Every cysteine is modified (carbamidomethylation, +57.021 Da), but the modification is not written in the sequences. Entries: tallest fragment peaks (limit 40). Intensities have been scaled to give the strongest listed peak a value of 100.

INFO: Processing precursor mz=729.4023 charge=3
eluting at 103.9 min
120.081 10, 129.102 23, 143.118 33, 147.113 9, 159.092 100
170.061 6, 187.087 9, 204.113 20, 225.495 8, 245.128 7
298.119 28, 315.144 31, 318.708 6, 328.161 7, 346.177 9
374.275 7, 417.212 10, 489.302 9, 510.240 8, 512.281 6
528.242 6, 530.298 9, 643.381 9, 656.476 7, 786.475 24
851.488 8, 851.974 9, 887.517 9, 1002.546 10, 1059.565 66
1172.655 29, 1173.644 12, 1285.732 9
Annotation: [(147.113, "y1+"), (374.275, "y3+"), (489.302, "y4+"), (786.475, "y7+"), (887.517, "y8+"), (1002.546, "y9+"), (1059.565, "y10+"), (1172.655, "y11+"), (1285.732, "y12+"), (643.381, "y12++"), (851.488, "y16++"), (129.102, "y1-H2O+"), (143.118, "a2+"), (245.128, "int. PF"), (315.144, "int. WQ"), (346.177, "int. PFT"), (417.212, "int. PFTA"), (530.298, "int. PFTAL"), (120.081, "imm. F"), (159.092, "imm. W")]
ID: GLWQPFTALLGDTPSIDVKK [0.99]
Modified residues: none; Formula: C102H160N24O29; Monoisotopic mass: 2185.1783 Da; Intensity explained: 76%; Bonds covered: 10 of 19; Precursor neutral mass: 2185.185 Da

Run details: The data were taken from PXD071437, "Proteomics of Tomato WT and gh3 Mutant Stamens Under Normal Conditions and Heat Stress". The biological source of the sample is Solanum lycopersicum. Conditions of this sample: strain: Micro-Tom; material: stamens from 10 mm floral buds. The digestion used trypsin. Acquisition instrument: Q Exactive.